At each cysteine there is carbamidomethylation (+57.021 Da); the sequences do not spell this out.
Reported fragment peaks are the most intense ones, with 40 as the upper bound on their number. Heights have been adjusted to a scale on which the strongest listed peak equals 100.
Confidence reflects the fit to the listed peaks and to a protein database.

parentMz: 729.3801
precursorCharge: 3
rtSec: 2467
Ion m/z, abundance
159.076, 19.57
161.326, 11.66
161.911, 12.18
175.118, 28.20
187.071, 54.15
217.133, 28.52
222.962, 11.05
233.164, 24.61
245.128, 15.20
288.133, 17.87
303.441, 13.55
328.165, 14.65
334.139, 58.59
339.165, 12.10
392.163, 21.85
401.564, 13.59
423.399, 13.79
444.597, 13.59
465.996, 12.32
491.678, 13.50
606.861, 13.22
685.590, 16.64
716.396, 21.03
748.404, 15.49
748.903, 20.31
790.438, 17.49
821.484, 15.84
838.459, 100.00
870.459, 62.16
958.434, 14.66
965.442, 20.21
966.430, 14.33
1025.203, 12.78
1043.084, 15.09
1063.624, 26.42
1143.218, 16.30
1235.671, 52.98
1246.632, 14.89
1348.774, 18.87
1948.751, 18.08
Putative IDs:
1. GEFLPFM[+15.9949]IGDKNYELLKR (prob. 0.50)
2. GEFIPFM[+15.9949]IGDKNYELLKR (prob. 0.50)
Leucine and isoleucine cannot be told apart here.
Precursor neutral mass: 2185.118 Da
Ion assignments (first sequence):
175.118  y1
821.484  y6
1063.624  y8
1235.671  y10
748.404  y12(2+)
870.459  y14(2+)
187.071  b2
334.139  b3
716.396  y12-CH4SO(2+)
838.459  y14-CH4SO(2+)
159.076  a2
392.163  internal PFM[+15.9949]
748.903  y12(2+) iso1

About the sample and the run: Sample origin: Flavobacterium johnsoniae UW101. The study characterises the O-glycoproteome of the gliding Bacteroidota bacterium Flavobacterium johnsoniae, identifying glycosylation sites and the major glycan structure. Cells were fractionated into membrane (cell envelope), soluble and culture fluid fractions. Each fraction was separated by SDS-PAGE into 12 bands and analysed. Conditions of this sample: strain: UW101; extract: SDS-PAGE gel bands, trypsin digest. Digestion was done with trypsin. Note that the instrument was Orbitrap Fusion Lumos.